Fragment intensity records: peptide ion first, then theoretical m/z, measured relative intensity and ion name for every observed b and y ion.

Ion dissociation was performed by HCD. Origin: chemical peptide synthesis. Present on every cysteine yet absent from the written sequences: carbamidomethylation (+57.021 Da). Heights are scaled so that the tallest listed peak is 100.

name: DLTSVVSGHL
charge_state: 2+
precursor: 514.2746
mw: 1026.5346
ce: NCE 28
peak_mz: [132.102, 229.118, 269.161, 306.179, 326.182, 330.166, 349.695, 400.219, 413.214, 417.198, 512.283, 516.266, 611.351, 698.383, 799.431]
ab: [70, 100, 16, 3, 16, 23, 3, 10, 45, 2, 87, 5, 42, 72, 94]
assignment: ["y1", "b2", "y2", "y6^2+", "y3", "b3", "y7^2+", "y8^2+", "y4", "b4", "y5", "b5", "y6", "y7", "y8"]

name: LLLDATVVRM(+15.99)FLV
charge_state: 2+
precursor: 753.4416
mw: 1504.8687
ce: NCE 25
peak_mz: [118.086, 227.175, 231.170, 340.259, 440.260, 455.286, 525.274, 564.826, 627.371, 638.360, 681.375, 694.902, 696.900, 780.444, 879.512, 980.560, 1051.597, 1166.624, 1275.713, 1279.708]
ab: [6, 100, 32, 20, 10, 29, 19, 78, 11, 45, 46, 36, 17, 43, 26, 46, 26, 50, 32, 40]
assignment: ["y1", "b2", "y2", "b3", "y7^2+", "b4", "y4", "b10^2+", "b6", "b11^2+", "y5", "b12^2+", "y12^2+", "y6", "y7", "y8", "y9", "y10", "b11", "y11"]

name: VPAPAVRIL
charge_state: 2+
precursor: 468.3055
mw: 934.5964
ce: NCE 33
peak_mz: [132.102, 197.128, 245.186, 268.166, 334.726, 370.245, 401.287, 418.771, 500.355, 571.393, 668.445, 739.482, 836.535]
ab: [11, 22, 4, 6, 73, 3, 2, 9, 9, 19, 100, 39, 19]
assignment: ["y1", "b2", "y2", "b3", "y6^2+", "y7^2+", "y3", "y8^2+", "y4", "y5", "y6", "y7", "y8"]

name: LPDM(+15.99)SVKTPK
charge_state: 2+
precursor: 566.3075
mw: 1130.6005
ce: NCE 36
peak_mz: [147.113, 211.144, 244.166, 326.171, 345.213, 403.726, 444.728, 461.239, 473.206, 473.308, 493.255, 509.766, 560.238, 572.377, 659.307, 659.409, 787.402, 806.444, 888.450, 921.471, 1018.524]
ab: [38, 8, 80, 8, 20, 9, 1, 12, 3, 9, 1, 100, 1, 4, 3, 17, 4, 15, 4, 24, 11]
assignment: ["y1", "b2", "y2", "b3", "y3", "y7^2+", "b8^2+", "y8^2+", "b4", "y4", "b9^2+", "y9^2+", "b5", "y5", "b6", "y6", "b7", "y7", "b8", "y8", "y9"]

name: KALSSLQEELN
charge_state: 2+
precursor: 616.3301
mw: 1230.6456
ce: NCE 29
peak_mz: [133.061, 200.139, 246.145, 300.689, 313.223, 364.719, 375.187, 400.255, 429.240, 487.287, 493.761, 504.230, 550.303, 600.372, 632.289, 728.430, 745.373, 832.405, 857.473, 919.437, 986.515, 1032.521, 1099.599]
ab: [100, 5, 43, 1, 13, 4, 3, 8, 14, 6, 19, 4, 4, 21, 3, 30, 2, 1, 32, 1, 95, 1, 44]
assignment: ["y1", "b2", "y2", "b6^2+", "b3", "b7^2+", "y3", "b4", "b8^2+", "b5", "b9^2+", "y4", "b10^2+", "b6", "y5", "b7", "y6", "y7", "b8", "y8", "b9", "y9", "b10"]

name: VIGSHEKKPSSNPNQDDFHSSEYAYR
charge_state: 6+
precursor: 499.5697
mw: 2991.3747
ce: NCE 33
peak_mz: [169.595, 175.119, 205.113, 213.160, 270.181, 286.645, 338.182, 409.219, 422.226, 454.577, 492.592, 494.272, 506.728, 572.283, 580.262, 632.836, 637.775, 695.289, 701.325, 706.672, 738.384, 788.357, 875.389, 1012.448]
ab: [1, 33, 4, 17, 2, 6, 89, 100, 4, 2, 3, 3, 16, 30, 7, 52, 8, 11, 6, 3, 8, 12, 23, 4]
assignment: ["y2^2+", "y1", "y3^2+", "b2", "b3", "y4^2+", "y2", "y3", "b12^3+", "b13^3+", "b14^3+", "b5", "y8^2+", "y4", "y9^2+", "b12^2+", "y10^2+", "y11^2+", "y5", "b19^3+", "b14^2+", "y6", "y7", "y8"]

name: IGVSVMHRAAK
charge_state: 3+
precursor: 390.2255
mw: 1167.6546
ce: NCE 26
peak_mz: [147.113, 171.113, 289.187, 357.197, 406.732, 445.288, 450.248, 499.782, 528.293, 582.347, 713.388, 812.456, 899.488]
ab: [5, 7, 1, 4, 5, 2, 27, 19, 100, 4, 7, 1, 4]
assignment: ["y1", "b2", "y3", "y6^2+", "y7^2+", "y4", "y8^2+", "y9^2+", "y10^2+", "y5", "y6", "y7", "y8"]

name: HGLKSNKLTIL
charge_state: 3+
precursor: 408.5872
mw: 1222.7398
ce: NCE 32
peak_mz: [132.102, 195.088, 245.186, 262.153, 308.172, 383.222, 436.267, 439.764, 490.288, 546.830, 637.342, 765.437, 878.521]
ab: [100, 39, 10, 5, 19, 31, 9, 45, 90, 18, 7, 16, 13]
assignment: ["y1", "b2", "y2", "b5^2+", "b3", "b7^2+", "b4", "b8^2+", "b9^2+", "b10^2+", "b6", "b7", "b8"]

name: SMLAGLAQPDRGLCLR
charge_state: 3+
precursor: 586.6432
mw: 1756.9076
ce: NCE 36
peak_mz: [175.119, 219.080, 288.203, 332.164, 387.724, 493.764, 557.793, 593.311, 618.339, 649.854, 678.364, 713.883, 770.425, 774.440]
ab: [17, 35, 4, 10, 18, 7, 6, 26, 4, 8, 79, 100, 58, 2]
assignment: ["y1", "b2", "y2", "b3", "y6^2+", "y8^2+", "y9^2+", "y10^2+", "y5", "y11^2+", "y12^2+", "y13^2+", "y14^2+", "y6"]

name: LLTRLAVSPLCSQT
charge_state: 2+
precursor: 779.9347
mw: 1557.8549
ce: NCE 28
peak_mz: [120.066, 227.175, 248.124, 335.156, 427.777, 476.303, 484.324, 495.187, 532.845, 597.408, 608.271, 612.860, 668.445, 705.324, 767.514, 792.356, 854.546, 891.424, 951.599, 1064.683, 1224.713, 1231.646, 1311.745, 1332.694]
ab: [1, 4, 14, 8, 2, 11, 6, 15, 2, 5, 1, 4, 23, 36, 100, 32, 89, 1, 2, 60, 33, 1, 14, 5]
assignment: ["y1", "b2", "y2", "y3", "b8^2+", "b9^2+", "b4", "y4", "b10^2+", "b5", "y5", "b11^2+", "b6", "y6", "b7", "y7", "b8", "y8", "b9", "b10", "b11", "y11", "b12", "y12"]